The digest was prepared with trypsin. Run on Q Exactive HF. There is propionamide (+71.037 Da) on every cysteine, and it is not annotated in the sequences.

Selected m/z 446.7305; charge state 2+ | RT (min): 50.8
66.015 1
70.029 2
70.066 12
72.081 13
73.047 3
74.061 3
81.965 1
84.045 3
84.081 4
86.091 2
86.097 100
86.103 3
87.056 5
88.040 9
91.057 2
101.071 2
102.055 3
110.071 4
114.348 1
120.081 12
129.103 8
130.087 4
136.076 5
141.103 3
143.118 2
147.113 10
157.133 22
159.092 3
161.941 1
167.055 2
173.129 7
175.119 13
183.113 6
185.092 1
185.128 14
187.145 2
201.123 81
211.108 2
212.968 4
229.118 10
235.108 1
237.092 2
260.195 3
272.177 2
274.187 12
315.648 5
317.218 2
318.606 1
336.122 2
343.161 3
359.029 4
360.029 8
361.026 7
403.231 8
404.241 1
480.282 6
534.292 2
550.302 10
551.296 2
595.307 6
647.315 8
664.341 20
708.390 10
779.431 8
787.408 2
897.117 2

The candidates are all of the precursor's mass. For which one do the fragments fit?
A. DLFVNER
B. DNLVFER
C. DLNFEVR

Option: C; peptide: DLNFEVR.

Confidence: 99%
Annotated peaks:
| m/z | ion |
|---|---|
| 72.081 | imm V |
| 84.045 | imm E-H2O |
| 86.097 | imm L/I |
| 87.056 | imm N |
| 88.040 | a1 |
| 102.055 | imm E |
| 120.081 | imm F |
| 175.119 | y1 |
| 201.123 | a2 |
| 211.108 | b2-H2O |
| 229.118 | b2 |
| 274.187 | y2 |
| 343.161 | b3 |
| 403.231 | y3 |
| 550.302 | y4 |
| 647.315 | y5-NH3 |
| 664.341 | y5 |
Probable second peptide in the scan: LALDYGIK [z=2] - y1 147.113, b2 185.128, y2 260.195, y3 317.218, y4 480.282, y5 595.307, y6 708.390, y7 779.431